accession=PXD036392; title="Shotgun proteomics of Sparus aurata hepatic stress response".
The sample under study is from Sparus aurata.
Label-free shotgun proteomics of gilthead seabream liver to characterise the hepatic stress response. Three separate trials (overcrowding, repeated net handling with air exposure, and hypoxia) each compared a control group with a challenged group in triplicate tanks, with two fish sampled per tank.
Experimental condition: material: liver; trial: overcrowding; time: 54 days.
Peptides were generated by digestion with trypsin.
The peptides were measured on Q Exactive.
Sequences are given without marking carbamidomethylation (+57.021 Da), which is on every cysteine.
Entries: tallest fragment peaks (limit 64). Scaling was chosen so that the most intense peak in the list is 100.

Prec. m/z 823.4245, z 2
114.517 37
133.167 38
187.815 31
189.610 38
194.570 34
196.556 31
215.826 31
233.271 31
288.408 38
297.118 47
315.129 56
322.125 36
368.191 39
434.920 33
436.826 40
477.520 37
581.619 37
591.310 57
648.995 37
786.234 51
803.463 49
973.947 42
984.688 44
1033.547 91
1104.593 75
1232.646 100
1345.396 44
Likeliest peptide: ENAVQATELVSLESR, high
PTMs: none
Molecular formula: C68H116N20O27
Precursor mass error: +1.6 ppm
Measured neutral mass: 1644.834 Da
Residues the ladder does not order: E1-A3, T7-E8, L9-V10, S11-R15
Explained peaks: 1232.646 y11 | 1033.547 y9 | 1104.593 y10 | 591.310 y5 | 315.129 b3 | 803.463 y7 | 297.118 b3-H2O